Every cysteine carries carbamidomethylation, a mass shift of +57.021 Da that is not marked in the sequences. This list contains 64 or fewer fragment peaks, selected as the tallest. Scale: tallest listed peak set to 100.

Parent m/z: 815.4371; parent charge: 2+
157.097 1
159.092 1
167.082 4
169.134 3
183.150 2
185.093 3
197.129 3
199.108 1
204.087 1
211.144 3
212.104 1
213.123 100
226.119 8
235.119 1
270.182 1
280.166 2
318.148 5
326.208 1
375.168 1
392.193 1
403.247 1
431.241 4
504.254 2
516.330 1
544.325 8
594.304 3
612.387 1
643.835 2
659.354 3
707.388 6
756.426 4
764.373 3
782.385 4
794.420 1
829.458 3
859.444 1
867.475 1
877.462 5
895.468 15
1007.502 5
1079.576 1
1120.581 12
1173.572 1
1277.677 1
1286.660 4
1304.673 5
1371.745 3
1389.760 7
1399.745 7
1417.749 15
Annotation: internal-PS-28 157.10, internal-PS-18 167.08, a2 183.15, internal-PS 185.09, internal-TP 199.11, b2 211.14, y2 213.12, internal-PQ 226.12, internal-PH 235.12, y3 326.21, internal-PPHV 431.24, a5 516.33, b5 544.33, internal-PPHVY 594.30, b12-18(2+) 643.84, b6 707.39, b7 794.42, a8 867.48, b8-18 877.46, b8 895.47, b10 1120.58, b12-18 1286.66, b12 1304.67, a13 1389.76, b13-18 1399.75, b13 1417.75
Putative peptide: LPPHVYSTPQPSLPP [99%]
Elemental formula: C77H116N18O21 | Theoretical neutral mass: 1628.8562 Da | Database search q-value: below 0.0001 | Protein: Protein PRRC1 (Prrc1, Q3UPH1) | Species: Mus musculus | Neutral mass: 1628.860 Da

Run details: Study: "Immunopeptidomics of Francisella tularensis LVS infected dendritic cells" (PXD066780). Proteolytic digestion was not part of the sample preparation. The peptides were measured on Q Exactive.